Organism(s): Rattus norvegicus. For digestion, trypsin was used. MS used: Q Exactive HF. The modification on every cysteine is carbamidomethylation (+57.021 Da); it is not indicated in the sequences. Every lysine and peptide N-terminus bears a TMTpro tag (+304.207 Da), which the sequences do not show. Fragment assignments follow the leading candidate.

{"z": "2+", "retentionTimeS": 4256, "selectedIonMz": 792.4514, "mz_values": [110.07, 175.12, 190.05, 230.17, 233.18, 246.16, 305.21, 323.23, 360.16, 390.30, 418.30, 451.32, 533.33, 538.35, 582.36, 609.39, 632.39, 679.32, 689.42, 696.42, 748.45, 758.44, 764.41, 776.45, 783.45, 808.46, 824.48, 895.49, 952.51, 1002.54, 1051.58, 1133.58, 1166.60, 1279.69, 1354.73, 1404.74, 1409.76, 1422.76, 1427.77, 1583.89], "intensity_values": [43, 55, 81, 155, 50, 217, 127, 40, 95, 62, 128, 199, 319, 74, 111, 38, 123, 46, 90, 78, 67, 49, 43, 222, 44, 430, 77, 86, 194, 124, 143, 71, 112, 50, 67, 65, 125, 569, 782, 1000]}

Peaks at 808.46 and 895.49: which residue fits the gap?
Subtraction gives 87.03, which matches the residue mass of serine (S) (87.03).

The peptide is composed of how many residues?
9 residues.

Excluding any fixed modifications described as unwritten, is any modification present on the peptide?
No reportable modification.

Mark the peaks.
451.32 is y(1)+, 582.36 is y(2)+, 808.46 is y(4)+, 895.49 is y(5)+, 952.51 is y(6)+, 1051.58 is y(7)+, 1166.60 is y(8)+, 418.30 is b(1)+, 533.33 is b(2)+, 632.39 is b(3)+, 689.42 is b(4)+, 776.45 is b(5)+, 1002.54 is b(7)+, 1133.58 is b(8)+, 758.44 is b(5)-H2O+, 390.30 is a(1)+, 748.45 is a(5)+, 783.45 is parent-H2O++, 1583.89 is parent+, 305.21 is cleaved tag

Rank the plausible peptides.
1. LDVGSPEMK (99%)